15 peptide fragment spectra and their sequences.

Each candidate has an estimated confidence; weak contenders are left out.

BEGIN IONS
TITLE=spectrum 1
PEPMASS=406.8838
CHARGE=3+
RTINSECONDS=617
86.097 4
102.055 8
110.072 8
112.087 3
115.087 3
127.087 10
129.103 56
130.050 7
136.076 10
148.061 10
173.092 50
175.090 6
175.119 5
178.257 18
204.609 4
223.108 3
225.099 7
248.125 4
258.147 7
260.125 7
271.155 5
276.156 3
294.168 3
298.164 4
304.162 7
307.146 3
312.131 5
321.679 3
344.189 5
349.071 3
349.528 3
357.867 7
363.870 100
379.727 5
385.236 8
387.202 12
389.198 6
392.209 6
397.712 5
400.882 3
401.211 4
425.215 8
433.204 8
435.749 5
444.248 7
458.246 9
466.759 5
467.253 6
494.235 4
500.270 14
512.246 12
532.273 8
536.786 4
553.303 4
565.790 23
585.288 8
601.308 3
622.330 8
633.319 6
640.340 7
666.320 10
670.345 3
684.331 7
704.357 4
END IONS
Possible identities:
1. AMRRATVERE - very strong
Mods: none | Residues the ladder does not order: A1-R4
Identified fragments:
  102.055 imm. E
  112.087 imm. R-NH3
  130.050 y1-H2O+
  148.061 y1+
  175.090 a2+
  258.147 b4++
  304.162 y2+
  344.189 b6++
  400.882 parent-H2O+++
  401.211 parent-NH3+++
  433.204 y3+
  444.248 internal MRR
  458.246 b8++
  500.270 y8-NH3++
  532.273 y4+
  565.790 y9-NH3++
  633.319 y5+
  670.345 b6-NH3+
  704.357 y6+

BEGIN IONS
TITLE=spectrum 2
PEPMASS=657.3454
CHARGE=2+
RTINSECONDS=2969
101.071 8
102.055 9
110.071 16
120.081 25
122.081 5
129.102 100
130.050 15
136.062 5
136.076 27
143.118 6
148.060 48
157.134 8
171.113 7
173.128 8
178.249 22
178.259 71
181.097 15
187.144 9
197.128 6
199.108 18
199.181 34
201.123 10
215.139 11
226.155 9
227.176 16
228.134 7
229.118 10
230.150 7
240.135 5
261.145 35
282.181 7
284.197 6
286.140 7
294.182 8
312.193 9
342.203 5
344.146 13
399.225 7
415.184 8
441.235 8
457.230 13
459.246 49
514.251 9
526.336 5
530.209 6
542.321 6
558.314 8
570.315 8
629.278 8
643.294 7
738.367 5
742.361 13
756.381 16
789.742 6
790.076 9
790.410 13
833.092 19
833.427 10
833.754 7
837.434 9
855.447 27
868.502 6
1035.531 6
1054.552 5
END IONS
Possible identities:
1. LLDDLGEVPTIE - very strong
Mods: none | Residues the ladder does not order: G6-E7, P9-T10
Identified fragments:
  102.055 imm. E
  130.050 y1-H2O+
  148.060 y1+
  199.181 a2+
  227.176 b2+
  261.145 y2+
  286.140 internal DLG
  294.182 internal PTI-H2O
  312.193 internal PTI
  342.203 b3+
  344.146 internal LDD
  399.225 internal LGEV
  415.184 internal DLGE
  441.235 y4-H2O+
  457.230 b4+
  459.246 y4+
  542.321 a5+
  558.314 y5+
  570.315 b5+
  738.367 b7-H2O+
  756.381 b7+
  837.434 b8-H2O+
  855.447 b8+
  1035.531 b10-H2O+

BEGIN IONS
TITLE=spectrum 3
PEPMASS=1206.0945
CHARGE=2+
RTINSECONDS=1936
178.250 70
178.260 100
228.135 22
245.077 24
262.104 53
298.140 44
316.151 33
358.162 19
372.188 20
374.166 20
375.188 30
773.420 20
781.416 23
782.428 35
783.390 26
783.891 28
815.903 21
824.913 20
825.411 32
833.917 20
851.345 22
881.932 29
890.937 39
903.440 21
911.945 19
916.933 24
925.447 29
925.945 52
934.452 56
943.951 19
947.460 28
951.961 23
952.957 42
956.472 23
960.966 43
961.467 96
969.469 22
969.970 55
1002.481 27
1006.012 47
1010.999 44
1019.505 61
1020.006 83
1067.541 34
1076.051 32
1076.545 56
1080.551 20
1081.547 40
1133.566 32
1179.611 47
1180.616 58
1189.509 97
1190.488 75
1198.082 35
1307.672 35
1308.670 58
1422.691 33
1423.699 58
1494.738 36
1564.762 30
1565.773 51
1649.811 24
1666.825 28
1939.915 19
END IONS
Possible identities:
1. DSLLSHKNANVQDAATNSAVLNE - strong
Mods: none | Residues the ladder does not order: D1-L3, L4-K7, N8-N10, T16-A19, N22-E23
Identified fragments:
  245.077 y2-NH3+
  262.104 y2+
  298.140 b3-H2O+
  316.151 b3+
  358.162 y3-NH3+
  372.188 internal NSAV
  374.166 internal ATNS
  375.188 y3+
  781.416 b7+
  881.932 b17-NH3++
  925.447 b18-NH3++
  925.945 b18-NH3++ M+1
  960.966 b19-NH3++
  961.467 b19-NH3++ M+1
  969.469 b19++
  1080.551 b10+
  1179.611 b11+
  1180.616 b11+ M+1
  1307.672 b12+
  1422.691 b13+
  1564.762 b15+
  1565.773 b15+ M+1

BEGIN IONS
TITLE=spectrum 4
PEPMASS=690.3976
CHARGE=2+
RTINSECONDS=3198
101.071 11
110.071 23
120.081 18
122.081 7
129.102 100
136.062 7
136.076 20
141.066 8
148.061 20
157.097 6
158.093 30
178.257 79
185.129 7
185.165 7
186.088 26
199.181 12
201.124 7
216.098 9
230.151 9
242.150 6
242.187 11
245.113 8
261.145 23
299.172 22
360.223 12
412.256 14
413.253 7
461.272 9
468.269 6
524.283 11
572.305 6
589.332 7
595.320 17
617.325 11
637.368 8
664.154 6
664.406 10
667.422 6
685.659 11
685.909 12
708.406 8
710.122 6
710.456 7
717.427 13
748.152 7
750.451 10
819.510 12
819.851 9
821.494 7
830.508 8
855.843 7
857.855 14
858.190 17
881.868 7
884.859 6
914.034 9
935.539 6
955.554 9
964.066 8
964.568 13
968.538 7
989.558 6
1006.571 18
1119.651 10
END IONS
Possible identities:
1. QGLLPAGLGQALLE - strong
2. GQLLPAGLGQALLE - very weak
The peaks leave doubt about the order of one residue pair.
Mods: none | Residues the ladder does not order: Q1-G2, P5-G7, G9-Q10
Identified fragments for the first candidate:
  101.071 a1+
  148.061 y1+
  158.093 a2+
  186.088 b2+
  242.150 internal AGL
  261.145 y2+
  299.172 b3+
  412.256 b4+
  524.283 internal PAGLGQ
  637.368 b7+
  750.451 b8+
  935.539 b10+
  968.538 y10+
  1006.571 b11+
  1119.651 b12+

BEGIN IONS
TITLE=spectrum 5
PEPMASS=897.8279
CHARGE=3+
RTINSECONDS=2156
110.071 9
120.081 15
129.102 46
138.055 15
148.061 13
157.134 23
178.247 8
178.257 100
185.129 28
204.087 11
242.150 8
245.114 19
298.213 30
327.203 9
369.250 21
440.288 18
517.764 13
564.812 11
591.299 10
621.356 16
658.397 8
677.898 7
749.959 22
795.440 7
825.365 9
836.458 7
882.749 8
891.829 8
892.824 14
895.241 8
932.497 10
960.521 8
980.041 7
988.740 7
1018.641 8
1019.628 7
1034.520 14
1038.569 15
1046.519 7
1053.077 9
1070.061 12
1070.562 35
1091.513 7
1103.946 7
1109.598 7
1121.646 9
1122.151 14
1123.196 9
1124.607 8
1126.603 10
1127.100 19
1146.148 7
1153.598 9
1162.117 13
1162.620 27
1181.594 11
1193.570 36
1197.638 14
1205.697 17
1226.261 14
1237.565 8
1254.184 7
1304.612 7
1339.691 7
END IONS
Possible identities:
1. ALLAALGYKNVKKQPTGLSKEDFAE - strong
Mods: none | Residues the ladder does not order: A1-L2, G7-Q14, P15-L18, S19-A24
Identified fragments:
  120.081 imm. F
  148.061 y1+
  157.134 a2+
  185.129 b2+
  242.150 internal ALG
  298.213 b3+
  369.250 b4+
  440.288 b5+
  749.959 b14++
  825.365 y7+
  836.458 y23+++
  891.829 parent-H2O+++
  1070.061 y19++
  1126.603 y20++
  1127.100 y20++ M+1
  1153.598 y21-NH3++
  1162.117 y21++
  1162.620 y21++ M+1
  1193.570 y11+
  1197.638 y22++
  1254.184 y23++
  1304.612 y12-NH3+

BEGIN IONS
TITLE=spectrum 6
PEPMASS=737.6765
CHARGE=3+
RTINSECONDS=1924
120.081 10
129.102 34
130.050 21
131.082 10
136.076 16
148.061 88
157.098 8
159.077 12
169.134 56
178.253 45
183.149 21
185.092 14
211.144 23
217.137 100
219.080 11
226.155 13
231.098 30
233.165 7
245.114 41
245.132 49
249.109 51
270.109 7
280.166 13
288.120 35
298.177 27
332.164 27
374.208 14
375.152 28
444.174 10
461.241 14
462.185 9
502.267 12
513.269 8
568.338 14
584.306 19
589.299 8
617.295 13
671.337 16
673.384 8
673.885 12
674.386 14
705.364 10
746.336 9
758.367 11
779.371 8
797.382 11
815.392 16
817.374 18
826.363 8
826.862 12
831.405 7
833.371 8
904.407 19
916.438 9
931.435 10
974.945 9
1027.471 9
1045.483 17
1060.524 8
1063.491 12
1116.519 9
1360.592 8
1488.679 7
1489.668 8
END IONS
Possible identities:
1. IMSPLYQDEAPKGTEASSGTE - strong
Mods: none | Residues the ladder does not order: I1-M2, P4-Y6, Q7-A10, P11-G19
Identified fragments:
  130.050 y1-H2O+
  131.082 internal GT-CO
  136.076 imm. Y
  148.061 y1+
  157.098 internal SP-CO
  159.077 internal GT
  183.149 internal PL-CO
  185.092 internal SP
  211.144 internal PL
  217.137 a2+
  219.080 internal MS
  226.155 internal PK
  231.098 y2-H2O+
  245.132 b2+
  249.109 y2+
  280.166 internal SPL-H2O
  288.120 y3-H2O+
  298.177 internal SPL
  332.164 b3+
  374.208 internal PLY
  375.152 y4-H2O+
  444.174 internal QDEA
  461.241 internal SPLY
  462.185 y5-H2O+
  502.267 internal PLYQ
  513.269 internal PKGTE
  584.306 internal PKGTEA
  617.295 internal PLYQD
  705.364 b6+
  746.336 internal PLYQDE
  826.363 y16-H2O++
  826.862 y16-H2O++ M+1
  974.945 y19-H2O++
  1045.483 y11-H2O+
  1063.491 y11+
  1116.519 y12-H2O+
  1360.592 y14-H2O+

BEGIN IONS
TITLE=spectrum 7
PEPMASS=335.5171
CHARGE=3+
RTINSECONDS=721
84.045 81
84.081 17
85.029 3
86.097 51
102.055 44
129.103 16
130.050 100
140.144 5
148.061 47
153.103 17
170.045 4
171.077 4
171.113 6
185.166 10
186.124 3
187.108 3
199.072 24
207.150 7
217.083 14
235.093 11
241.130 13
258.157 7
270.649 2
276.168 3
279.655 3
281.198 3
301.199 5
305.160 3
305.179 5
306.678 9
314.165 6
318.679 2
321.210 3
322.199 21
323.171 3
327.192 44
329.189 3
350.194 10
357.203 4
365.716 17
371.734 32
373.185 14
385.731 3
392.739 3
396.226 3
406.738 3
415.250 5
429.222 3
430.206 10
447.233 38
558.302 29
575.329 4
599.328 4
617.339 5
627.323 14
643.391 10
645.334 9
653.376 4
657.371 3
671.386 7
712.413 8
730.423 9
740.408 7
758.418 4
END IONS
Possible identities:
1. TRDGKLVSE - very strong
Mods: none | Residues the ladder does not order: T1-R2
Identified fragments:
  84.045 imm. E-H2O
  84.081 imm. K-NH3
  86.097 imm. L/I
  102.055 imm. E
  130.050 y1-H2O+
  148.061 y1+
  186.124 internal GK
  187.108 internal VS
  217.083 y2-H2O+
  235.093 y2+
  241.130 b2-NH3+
  258.157 b2+
  270.649 b5-H2O++
  279.655 b5++
  327.192 b6-H2O++
  373.185 b3+
  385.731 b7++
  430.206 b4+
  558.302 b5+
  643.391 a6+
  653.376 b6-H2O+
  671.386 b6+

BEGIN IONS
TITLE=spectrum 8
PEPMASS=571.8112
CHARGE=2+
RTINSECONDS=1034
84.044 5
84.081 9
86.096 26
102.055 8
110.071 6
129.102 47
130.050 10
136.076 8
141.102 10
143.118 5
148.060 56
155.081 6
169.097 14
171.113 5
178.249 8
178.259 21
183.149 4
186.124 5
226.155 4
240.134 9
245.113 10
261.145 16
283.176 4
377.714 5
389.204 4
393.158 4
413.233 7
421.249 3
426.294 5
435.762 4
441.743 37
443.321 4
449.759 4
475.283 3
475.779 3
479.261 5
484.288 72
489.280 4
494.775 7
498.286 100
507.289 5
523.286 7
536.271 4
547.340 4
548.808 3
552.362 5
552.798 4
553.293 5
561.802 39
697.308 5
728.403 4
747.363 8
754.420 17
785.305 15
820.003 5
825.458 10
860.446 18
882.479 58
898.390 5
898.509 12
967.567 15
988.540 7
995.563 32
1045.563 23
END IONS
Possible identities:
1. PGKLRSDAGLE - very strong
Mods: none | Residues the ladder does not order: S6-D7
Identified fragments:
  84.044 imm. E-H2O
  84.081 imm. K-NH3
  86.096 imm. L/I
  102.055 imm. E
  130.050 y1-H2O+
  143.118 internal GL-CO
  148.060 y1+
  155.081 b2+
  171.113 internal GL
  186.124 internal GK
  261.145 y2+
  283.176 b3+
  377.714 b7++
  389.204 y4+
  413.233 b8++
  441.743 b9++
  489.280 b10-H2O++
  494.775 y9++
  498.286 b10++
  523.286 y10++
  552.362 b5+
  747.363 y7+
  754.420 b7+
  825.458 b8+
  860.446 y8+
  882.479 b9+
  967.567 a10+
  988.540 y9+
  995.563 b10+
  1045.563 y10+

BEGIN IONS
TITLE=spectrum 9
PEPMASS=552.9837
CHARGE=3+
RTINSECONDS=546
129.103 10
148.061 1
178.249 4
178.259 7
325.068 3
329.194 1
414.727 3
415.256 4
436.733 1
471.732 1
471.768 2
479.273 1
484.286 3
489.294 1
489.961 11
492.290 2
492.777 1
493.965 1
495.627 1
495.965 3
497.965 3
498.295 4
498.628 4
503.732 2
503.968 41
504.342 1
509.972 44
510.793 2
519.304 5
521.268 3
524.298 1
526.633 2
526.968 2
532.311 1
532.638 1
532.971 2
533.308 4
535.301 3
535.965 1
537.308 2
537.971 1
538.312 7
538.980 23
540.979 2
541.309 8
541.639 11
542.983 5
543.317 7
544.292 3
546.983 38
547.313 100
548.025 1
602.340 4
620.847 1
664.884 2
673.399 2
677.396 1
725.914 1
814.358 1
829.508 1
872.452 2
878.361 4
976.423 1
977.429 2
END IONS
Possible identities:
1. ATRANASRRKLQRE - strong
Mods: none | Residues the ladder does not order: A1-T2, A4-R8, K10-Q12
Identified fragments:
  148.061 y1+
  329.194 b3+
  414.727 b8++
  415.256 y6++
  492.777 b9++
  495.627 y12+++
  546.983 parent-H2O+++
  547.313 parent-NH3+++
  620.847 y10-NH3++
  664.884 y11++
  673.399 y5+
  677.396 b12++
  829.508 y6+

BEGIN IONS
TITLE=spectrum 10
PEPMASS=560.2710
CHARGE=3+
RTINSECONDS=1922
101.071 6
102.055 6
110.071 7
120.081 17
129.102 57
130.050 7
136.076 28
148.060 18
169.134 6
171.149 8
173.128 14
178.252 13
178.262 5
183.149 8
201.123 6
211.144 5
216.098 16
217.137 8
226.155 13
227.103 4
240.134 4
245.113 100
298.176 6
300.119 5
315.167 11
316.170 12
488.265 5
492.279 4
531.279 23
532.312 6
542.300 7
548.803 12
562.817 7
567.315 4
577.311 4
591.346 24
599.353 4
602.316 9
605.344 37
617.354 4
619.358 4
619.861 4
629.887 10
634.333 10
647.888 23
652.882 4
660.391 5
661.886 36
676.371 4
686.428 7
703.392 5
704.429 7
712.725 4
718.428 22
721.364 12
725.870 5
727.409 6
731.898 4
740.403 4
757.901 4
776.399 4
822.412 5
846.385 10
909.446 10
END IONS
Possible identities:
1. IMSPLYQDEAPKGTE - strong
Mods: none | Residues the ladder does not order: I1-L5, Y6-Q7, D8-E9, P11-T14
Identified fragments:
  101.071 imm. Q
  102.055 imm. E
  130.050 y1-H2O+
  136.076 imm. Y
  148.060 y1+
  217.137 a2+
  531.279 y5+
  542.300 b5+
  602.316 y6+
  846.385 y8+

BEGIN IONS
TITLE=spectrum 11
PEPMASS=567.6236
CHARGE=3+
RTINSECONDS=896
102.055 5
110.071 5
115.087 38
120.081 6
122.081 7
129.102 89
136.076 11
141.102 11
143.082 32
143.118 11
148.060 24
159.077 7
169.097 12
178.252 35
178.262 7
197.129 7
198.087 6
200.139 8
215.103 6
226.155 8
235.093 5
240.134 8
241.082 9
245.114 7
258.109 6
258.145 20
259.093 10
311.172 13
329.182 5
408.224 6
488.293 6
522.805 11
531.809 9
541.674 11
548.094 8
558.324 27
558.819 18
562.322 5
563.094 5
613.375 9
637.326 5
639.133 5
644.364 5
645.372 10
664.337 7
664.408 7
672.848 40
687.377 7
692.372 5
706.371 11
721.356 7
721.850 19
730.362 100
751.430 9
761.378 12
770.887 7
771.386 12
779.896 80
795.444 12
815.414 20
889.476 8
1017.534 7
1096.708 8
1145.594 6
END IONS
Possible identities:
1. AAVDAQQQKRSIQEE - very strong
Mods: none | Residues the ladder does not order: R10-E14
Identified fragments:
  102.055 imm. E
  115.087 a2+
  143.082 b2+
  148.060 y1+
  215.103 internal VD
  258.109 internal QE
  259.093 y2-H2O+
  311.172 internal SIQ-H2O
  329.182 internal SIQ
  637.326 y10++
  664.337 y11-NH3++
  672.848 y11++
  721.356 y12-H2O++
  721.850 y12-NH3++
  730.362 y12++
  761.378 y6+
  770.887 y13-H2O++
  771.386 y13-NH3++
  779.896 y13++
  815.414 y14++
  889.476 y7+
  1017.534 y8+
  1145.594 y9+

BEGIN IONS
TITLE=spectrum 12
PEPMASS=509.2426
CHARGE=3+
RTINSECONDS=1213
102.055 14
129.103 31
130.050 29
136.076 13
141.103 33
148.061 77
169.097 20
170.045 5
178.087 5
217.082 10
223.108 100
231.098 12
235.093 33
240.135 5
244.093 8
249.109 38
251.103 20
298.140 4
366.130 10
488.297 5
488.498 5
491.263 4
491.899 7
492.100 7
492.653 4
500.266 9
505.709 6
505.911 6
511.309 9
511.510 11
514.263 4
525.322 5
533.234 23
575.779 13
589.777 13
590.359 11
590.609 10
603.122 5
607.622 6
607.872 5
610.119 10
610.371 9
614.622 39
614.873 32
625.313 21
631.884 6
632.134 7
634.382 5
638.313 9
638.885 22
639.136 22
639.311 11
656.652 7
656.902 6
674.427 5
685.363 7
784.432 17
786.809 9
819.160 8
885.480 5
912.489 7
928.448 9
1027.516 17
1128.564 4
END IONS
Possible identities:
1. SYDQGKDRDLVTE - very strong
Mods: none | Residues the ladder does not order: S1-Y2, Q4-D9
Identified fragments:
  102.055 imm. E
  130.050 y1-H2O+
  136.076 imm. Y
  148.061 y1+
  223.108 a2+
  231.098 y2-H2O+
  249.109 y2+
  251.103 b2+
  366.130 b3+
  533.234 b9++
  589.777 b10++
  638.313 y11++
  639.311 b11++

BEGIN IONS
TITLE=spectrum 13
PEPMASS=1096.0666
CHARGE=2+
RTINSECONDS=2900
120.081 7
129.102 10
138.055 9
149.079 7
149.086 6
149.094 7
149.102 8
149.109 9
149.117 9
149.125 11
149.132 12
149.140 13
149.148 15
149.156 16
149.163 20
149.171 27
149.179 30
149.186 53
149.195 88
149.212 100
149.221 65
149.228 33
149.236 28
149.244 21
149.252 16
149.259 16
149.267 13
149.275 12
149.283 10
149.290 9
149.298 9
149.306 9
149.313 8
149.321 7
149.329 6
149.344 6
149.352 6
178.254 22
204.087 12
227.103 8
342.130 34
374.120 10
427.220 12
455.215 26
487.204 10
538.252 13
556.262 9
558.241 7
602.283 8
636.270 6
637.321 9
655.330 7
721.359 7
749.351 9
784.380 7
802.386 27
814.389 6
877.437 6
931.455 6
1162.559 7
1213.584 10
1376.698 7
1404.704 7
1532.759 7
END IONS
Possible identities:
1. (ac)-SEDLAKQLASYKAQLQQVE - strong
Mods: acetylation on the N-terminus | Residues the ladder does not order: S1-D3, K6-Q7, L8-K12, A13-E19
Identified fragments:
  374.120 b3+
  487.204 b4+
  558.241 b5+
  814.389 b7+
  1376.698 b12+

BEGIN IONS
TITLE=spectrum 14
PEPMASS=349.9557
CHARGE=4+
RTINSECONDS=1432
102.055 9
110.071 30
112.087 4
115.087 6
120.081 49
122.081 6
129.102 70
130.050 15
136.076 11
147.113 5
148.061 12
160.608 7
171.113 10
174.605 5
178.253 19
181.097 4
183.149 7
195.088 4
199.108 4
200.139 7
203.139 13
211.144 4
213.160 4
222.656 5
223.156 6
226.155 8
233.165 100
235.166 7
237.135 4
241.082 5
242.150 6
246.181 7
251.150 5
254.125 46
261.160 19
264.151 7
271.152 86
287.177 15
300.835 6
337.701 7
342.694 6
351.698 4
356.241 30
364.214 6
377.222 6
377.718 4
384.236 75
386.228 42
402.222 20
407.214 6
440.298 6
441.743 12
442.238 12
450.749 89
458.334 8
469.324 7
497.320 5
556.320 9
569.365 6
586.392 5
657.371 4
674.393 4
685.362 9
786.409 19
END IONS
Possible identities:
1. NRLIPTELRRE - very strong
Mods: none | Residues the ladder does not order: N1-R2, L8-R10
Identified fragments:
  102.055 imm. E
  112.087 imm. R-NH3
  130.050 y1-H2O+
  148.061 y1+
  171.113 internal PT-CO
  181.097 internal PT-H2O
  183.149 internal IP-CO
  199.108 internal PT
  211.144 internal IP
  254.125 b2-NH3+
  271.152 b2+
  287.177 y4++
  300.835 y7+++
  342.694 y5-H2O++
  351.698 y5++
  356.241 a3+
  384.236 b3+
  402.222 y6++
  441.743 y7-H2O++
  442.238 y7-NH3++
  450.749 y7++
  469.324 a4+
  497.320 b4+
  556.320 y4-NH3+
  685.362 y5-NH3+
  786.409 y6-NH3+

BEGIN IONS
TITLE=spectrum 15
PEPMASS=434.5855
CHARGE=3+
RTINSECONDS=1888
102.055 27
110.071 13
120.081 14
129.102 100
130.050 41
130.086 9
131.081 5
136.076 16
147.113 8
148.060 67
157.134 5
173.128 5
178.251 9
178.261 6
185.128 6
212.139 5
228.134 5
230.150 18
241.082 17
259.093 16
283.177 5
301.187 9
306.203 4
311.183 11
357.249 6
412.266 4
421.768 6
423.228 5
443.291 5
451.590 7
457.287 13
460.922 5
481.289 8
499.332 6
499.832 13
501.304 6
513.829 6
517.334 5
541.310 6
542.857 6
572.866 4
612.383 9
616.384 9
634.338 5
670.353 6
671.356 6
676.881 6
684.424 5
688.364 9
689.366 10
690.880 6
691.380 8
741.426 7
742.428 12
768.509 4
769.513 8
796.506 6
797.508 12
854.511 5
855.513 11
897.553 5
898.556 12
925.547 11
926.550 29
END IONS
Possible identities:
1. TKALSLARALEE - strong
Mods: none | Residues the ladder does not order: T1-K2, L4-S5, A7-E11
Identified fragments:
  102.055 imm. E
  130.050 y1-H2O+
  148.060 y1+
  212.139 b2-H2O+
  230.150 b2+
  259.093 y2-H2O+
  283.177 b3-H2O+
  301.187 b3+
  412.266 internal LARA
  501.304 b5+
  670.353 y6-H2O+
  688.364 y6+

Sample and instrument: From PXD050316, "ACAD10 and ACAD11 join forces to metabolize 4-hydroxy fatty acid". Organism of origin: Homo sapiens. HA/SBP-tagged ACAD10 affinity-purified from HepG2 lysate with anti-HA or streptavidin beads; S-Trap digestion with trypsin/LysC; nano-LC reversed-phase C18 gradient; Orbitrap Fusion Lumos DDA with HCD, Orbitrap MS1/MS2; Proteome Discoverer Sequest search. Sample details: material: cell lysate affinity pull-down; extract: anti-HA pull-down. Fragmentation by HCD; spectra measured on Orbitrap Fusion Lumos.